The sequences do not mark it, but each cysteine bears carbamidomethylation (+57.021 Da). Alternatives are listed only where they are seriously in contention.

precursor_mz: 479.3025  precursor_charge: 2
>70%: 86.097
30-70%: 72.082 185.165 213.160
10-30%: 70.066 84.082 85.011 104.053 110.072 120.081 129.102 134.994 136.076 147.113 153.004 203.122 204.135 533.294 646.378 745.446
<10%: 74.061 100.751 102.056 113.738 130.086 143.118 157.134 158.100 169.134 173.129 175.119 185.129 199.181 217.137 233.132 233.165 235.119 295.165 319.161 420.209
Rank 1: VLVLITDGK
P(correct): 99%
Lower-ranked matches: -
Formula: C44H80N10O13 | Error: -0.2 ppm | Cleavages seen: 7 of 8 | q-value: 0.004 | Order not fixed by the main ion series: V1-L2
Peaks accounted for: 72.08 V immonium, 74.06 T immonium, 84.08 K-17 immonium, 86.10 L/I immonium, 129.10 y1-18, 130.09 y1-17, 147.11 y1, 185.17 a2, 204.14 y2, 213.16 b2, 319.16 y3, 420.21 y4, 533.29 y5, 646.38 y6, 745.45 y7

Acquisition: For digestion, trypsin was used. Source instrument: Q Exactive.